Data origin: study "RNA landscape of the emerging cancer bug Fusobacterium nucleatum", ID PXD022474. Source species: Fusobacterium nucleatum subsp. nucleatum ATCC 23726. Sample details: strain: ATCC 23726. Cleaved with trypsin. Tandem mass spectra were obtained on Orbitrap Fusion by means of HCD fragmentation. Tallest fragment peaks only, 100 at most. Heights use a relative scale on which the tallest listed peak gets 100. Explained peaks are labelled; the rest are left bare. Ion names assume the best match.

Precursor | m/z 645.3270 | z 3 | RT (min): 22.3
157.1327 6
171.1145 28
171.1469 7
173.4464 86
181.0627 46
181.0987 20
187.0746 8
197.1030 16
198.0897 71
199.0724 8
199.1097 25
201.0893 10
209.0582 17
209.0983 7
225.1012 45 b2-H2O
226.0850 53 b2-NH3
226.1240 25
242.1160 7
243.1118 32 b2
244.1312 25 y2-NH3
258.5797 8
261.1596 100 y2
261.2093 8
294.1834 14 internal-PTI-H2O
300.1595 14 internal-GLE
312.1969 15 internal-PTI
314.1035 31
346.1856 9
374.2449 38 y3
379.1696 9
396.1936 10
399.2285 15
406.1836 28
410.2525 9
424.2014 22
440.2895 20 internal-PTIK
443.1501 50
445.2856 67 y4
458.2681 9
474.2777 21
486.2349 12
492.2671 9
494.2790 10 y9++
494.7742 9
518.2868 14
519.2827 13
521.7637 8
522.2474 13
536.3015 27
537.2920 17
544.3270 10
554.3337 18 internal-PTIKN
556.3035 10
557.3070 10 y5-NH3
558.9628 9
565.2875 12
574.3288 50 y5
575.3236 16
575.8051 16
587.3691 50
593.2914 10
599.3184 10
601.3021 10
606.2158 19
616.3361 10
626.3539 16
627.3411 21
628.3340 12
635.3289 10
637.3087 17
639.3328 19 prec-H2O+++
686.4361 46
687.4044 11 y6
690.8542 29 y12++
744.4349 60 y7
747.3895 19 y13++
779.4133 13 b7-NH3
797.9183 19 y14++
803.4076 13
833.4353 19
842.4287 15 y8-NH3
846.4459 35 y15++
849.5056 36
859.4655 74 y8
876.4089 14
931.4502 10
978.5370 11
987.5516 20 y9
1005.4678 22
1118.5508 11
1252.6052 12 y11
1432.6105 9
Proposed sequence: QNPTIKNC[+47.9847]KDGLEALNK
Confidence in the match: 90%
Alternative assignments: -
Modified residues: trioxidation on C8
Monoisotopic mass: 1932.9575 Da
Precursor mass error: +0.9 ppm
Explained intensity: 41%
Bonds covered: 13 of 16
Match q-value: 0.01
From protein: Alcohol dehydrogenase, iron-dependent (HMPREF0397_0443, D5RB58)
Protein positions: 68-84
Organism: Fusobacterium nucleatum
Residues the ladder does not order: Q1-N2, N7-C8, N16-K17